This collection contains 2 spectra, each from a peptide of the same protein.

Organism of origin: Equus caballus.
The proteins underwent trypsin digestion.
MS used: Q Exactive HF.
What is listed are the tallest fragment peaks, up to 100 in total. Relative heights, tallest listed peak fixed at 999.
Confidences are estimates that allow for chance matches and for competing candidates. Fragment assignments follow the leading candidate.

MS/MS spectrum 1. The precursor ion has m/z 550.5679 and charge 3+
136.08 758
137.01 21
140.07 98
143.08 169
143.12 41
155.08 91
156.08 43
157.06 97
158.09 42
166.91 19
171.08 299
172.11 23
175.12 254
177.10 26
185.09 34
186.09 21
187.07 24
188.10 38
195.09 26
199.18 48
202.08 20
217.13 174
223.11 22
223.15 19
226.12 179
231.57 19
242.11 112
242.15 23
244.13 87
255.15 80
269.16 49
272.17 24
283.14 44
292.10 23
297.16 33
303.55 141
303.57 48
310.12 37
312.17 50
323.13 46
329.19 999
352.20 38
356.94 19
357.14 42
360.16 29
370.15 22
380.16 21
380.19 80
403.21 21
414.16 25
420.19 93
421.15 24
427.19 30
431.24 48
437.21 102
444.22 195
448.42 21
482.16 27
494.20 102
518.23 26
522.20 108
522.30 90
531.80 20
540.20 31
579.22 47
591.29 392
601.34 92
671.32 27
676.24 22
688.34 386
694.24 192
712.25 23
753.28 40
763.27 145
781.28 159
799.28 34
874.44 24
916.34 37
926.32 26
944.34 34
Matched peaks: 136.08 Y immonium, 155.08 internal GP, 158.09 y1-NH3, 175.12 y1, 195.09 internal HG, 255.15 y2-NH3, 272.17 y2, 310.12 internal GDH, 312.17 y3-NH3, 329.19 y3, 360.16 internal PFD, 427.19 y4-NH3, 444.22 y4, 518.23 y9-H2O²⁺, 522.20 b5-H2O, 540.20 b5, 579.22 b6-H2O, 591.29 y5, 671.32 y6-NH3, 688.34 y6, 694.24 b7-H2O, 712.25 b7, 781.28 b8-H2O, 799.28 b8, 944.34 b9-H2O
Assignment: ETGDHGDSYPFDGPR
Estimated confidence: high

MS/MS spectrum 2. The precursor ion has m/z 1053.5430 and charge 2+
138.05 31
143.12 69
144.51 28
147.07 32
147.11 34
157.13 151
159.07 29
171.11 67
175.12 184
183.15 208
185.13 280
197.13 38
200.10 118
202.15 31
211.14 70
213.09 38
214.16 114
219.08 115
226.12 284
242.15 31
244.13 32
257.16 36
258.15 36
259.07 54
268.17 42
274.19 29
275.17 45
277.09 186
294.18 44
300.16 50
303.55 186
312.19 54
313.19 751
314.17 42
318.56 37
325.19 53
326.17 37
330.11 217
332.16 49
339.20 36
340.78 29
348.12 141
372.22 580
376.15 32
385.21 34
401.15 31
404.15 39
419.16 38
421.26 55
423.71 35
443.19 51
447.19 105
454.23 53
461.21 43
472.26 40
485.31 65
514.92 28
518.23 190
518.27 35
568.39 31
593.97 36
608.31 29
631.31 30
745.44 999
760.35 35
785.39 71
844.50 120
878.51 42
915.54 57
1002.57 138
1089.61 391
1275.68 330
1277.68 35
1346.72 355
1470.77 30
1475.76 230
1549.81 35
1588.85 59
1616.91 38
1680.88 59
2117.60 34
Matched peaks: 143.12 a2, 157.13 internal AL-CO, 171.11 b2, 175.12 y1, 183.15 internal PL-CO, 185.13 internal AL, 197.13 internal VP, 211.14 internal PL, 219.08 internal M(+15.99)A, 257.16 y2-NH3, 258.15 internal SAV, 259.07 internal EM(+15.99)-H2O, 268.17 internal AVP, 274.19 y2, 277.09 internal EM(+15.99), 300.16 b3, 314.17 internal ALQ(+0.98), 325.19 internal PLN, 330.11 internal EM(+15.99)A-H2O, 332.16 internal M(+15.99)AL, 348.12 internal EM(+15.99)A, 376.15 internal VEM(+15.99), 385.21 internal ALQ(+0.98)A, 421.26 y3, 447.19 b4, 454.23 b5-CH4SO, 461.21 internal EM(+15.99)AL, 472.26 internal PLNF, 518.23 b5, 518.27 y4-NH3, 631.31 b6, 745.44 y6, 760.35 b7, 844.50 y7, 915.54 y8, 1002.57 y9, 1089.61 y10, 1275.68 y11, 1346.72 y12, 1475.76 y13, 1588.85 y14
Assignment: AVEM(+15.99)ALQ(+0.98)AWSSAVPLNFVR
Estimated confidence: high

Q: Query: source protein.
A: Matrix metallopeptidase 20 (MMP20, F7BFH0).

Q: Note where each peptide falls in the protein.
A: AVEMALQAWSSAVPLNFVR (141-159), ETGDHGDSYPFDGPR (172-186).

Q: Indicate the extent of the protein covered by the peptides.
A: 7%, that is 34 of 483 residues.